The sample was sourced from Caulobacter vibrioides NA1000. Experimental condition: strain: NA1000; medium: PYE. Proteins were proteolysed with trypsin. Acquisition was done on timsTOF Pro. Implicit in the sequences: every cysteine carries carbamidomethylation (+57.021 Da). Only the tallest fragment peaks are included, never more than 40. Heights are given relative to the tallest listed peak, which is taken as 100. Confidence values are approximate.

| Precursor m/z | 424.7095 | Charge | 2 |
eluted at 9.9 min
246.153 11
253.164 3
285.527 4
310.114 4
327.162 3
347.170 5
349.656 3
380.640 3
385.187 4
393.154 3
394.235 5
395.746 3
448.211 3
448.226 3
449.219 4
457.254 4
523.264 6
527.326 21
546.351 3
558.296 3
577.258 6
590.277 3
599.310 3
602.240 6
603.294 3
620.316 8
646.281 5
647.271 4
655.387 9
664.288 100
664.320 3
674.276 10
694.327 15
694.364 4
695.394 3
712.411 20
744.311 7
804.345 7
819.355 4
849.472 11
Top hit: ALSESDAR
Estimated confidence: 98%
Could also be: none
PTMs: none | Molecular formula: C33H57N11O15 | Theoretical neutral mass: 847.4036 Da | Explained intensity: 40% | Bonds covered: 4 of 7 | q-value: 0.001 | From protein: Biotin synthesis protein bioC (bioC, A0A0H3C6I4) | Position in protein: 65-72 | Organism: Caulobacter vibrioides | Residues the ladder does not order: A1-L2, S5-D6, A7-R8
Fragment assignments: 246.153 = y2, 448.211 = y4, 577.258 = y5, 646.281 = y6-18, 647.271 = y6-17, 664.288 = y6